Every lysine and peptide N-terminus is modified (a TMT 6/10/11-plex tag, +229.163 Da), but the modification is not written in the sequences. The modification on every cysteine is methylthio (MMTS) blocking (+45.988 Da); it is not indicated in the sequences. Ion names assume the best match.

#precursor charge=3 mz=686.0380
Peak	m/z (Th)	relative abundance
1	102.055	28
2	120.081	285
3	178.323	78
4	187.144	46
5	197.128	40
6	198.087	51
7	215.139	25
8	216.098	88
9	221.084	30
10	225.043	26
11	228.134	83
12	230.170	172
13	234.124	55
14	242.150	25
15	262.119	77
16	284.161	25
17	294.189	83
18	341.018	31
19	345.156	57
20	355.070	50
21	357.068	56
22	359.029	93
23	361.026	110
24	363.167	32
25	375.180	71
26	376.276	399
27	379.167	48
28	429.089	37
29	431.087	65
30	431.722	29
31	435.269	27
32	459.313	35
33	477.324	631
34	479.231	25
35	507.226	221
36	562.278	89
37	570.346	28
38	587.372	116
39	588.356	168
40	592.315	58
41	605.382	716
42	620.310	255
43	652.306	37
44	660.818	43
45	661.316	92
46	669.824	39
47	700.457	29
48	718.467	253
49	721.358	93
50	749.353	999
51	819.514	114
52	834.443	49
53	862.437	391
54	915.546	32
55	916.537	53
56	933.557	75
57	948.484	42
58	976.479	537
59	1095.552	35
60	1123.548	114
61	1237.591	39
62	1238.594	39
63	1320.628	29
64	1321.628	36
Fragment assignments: 376.276 (y1) | 477.324 (y2) | 605.382 (y3) | 718.467 (y4) | 819.514 (y5) | 933.557 (y6) | 379.167 (b1) | 507.226 (b2) | 620.310 (b3) | 749.353 (b4) | 862.437 (b5) | 976.479 (b6) | 1123.548 (b7) | 1237.591 (b8) | 459.313 (y2-H2O) | 587.372 (y3-H2O) | 588.356 (y3-NH3) | 294.189 (y3-H2O++) | 700.457 (y4-H2O) | 915.546 (y6-H2O) | 916.537 (y6-NH3) | 1320.628 (b9-H2O) | 479.231 (a2) | 592.315 (a3) | 721.358 (a4) | 834.443 (a5) | 948.484 (a6) | 1095.552 (a7) | 187.144 (TL-CO internal) | 197.128 (TL-H2O internal) | 198.087 (NT-H2O internal) | 215.139 (TL internal) | 216.098 (NT internal) | 228.134 (IN internal) | 234.124 (NF-CO internal) | 242.150 (QL internal) | 262.119 (NF internal) | 345.156 (FNT-H2O internal) | 363.167 (FNT internal) | 102.055 (imm. E) | 120.081 (imm. F) | 230.170 (cleaved tag) | 1238.594 (b8 iso1) | 1321.628 (b9-H2O iso1)
Sequences that fit:
  CQLEINFNTLQTK (confidence 0.99)
Intensity explained: 87% | Bonds covered: 12 of 12 | Observed mass: 2055.092 Da | Residues the ladder does not order: none

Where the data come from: Sampled organism(s): Mus musculus. The sample: strain: C57BL/6J; material: quadriceps muscle; extract: TiO2 phosphopeptide enrichment (acetyl-lysine flow-through); sex: male; mixed groups: young, aged, aged + Corylin, pooled reference. Digestion enzyme: trypsin. Measured on Orbitrap Fusion Lumos.